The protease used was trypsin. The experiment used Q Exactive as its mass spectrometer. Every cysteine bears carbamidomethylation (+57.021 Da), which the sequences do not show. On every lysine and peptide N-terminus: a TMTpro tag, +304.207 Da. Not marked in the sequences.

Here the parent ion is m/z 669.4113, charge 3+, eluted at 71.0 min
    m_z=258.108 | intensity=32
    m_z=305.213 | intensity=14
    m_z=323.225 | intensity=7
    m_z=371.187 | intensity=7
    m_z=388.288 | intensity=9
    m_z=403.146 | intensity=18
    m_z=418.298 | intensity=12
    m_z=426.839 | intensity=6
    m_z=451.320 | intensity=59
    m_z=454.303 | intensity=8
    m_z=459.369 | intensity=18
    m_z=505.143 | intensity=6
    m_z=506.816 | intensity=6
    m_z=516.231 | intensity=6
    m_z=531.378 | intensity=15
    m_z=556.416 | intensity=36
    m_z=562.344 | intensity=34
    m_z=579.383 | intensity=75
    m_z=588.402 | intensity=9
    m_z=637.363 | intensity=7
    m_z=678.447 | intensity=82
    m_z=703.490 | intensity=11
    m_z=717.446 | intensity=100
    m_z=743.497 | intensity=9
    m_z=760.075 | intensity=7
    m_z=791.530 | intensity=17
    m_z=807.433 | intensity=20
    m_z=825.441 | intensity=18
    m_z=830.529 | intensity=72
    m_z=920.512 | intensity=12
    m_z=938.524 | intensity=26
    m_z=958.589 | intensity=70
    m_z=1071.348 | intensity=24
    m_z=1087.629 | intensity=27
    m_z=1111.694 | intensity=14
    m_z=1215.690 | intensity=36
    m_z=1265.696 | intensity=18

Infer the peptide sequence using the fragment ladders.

The precursor m/z of 669.4113 at charge 3+ translates to a neutral mass of 2005.212 Da.

Reading the y ions from the C-terminus, with water plus a proton (19.018) as the start:
y1 451.320: +432.302 = K(+304.21)
y2 579.383: +128.063 = Q
y3 678.447: +99.064 = V
y4 791.530: +113.083 = L/I
The gap from the last y ion to the whole peptide (MH+) is 1214.69, which corresponds to a stretch of undetermined residues

In the b series, reading runs from the N-terminus and begins at a proton (1.007):
b1 418.298: +417.291 = L/I with the terminal +304.21
b2 531.378: +113.080 = L/I
b3 588.402: +57.024 = G
b4 717.446: +129.044 = E
b5 830.529: +113.083 = L/I
b6 958.589: +128.060 = Q
b7 1087.629: +129.040 = E
b8 1215.690: +128.061 = Q

LLGELQEQIVQK, calculated mass 2005.207 Da, is the peptide that was matched. These steps cannot tell L from I.

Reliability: almost certain, 99%
What each peak is:
717.446  b4
678.447  y3
579.383  y2
830.529  b5
958.589  b6
451.320  y1
1215.690  b8
258.108  internal QE
1087.629  b7
791.530  y4
531.378  b2
305.213  intact tag
418.298  b1
588.402  b3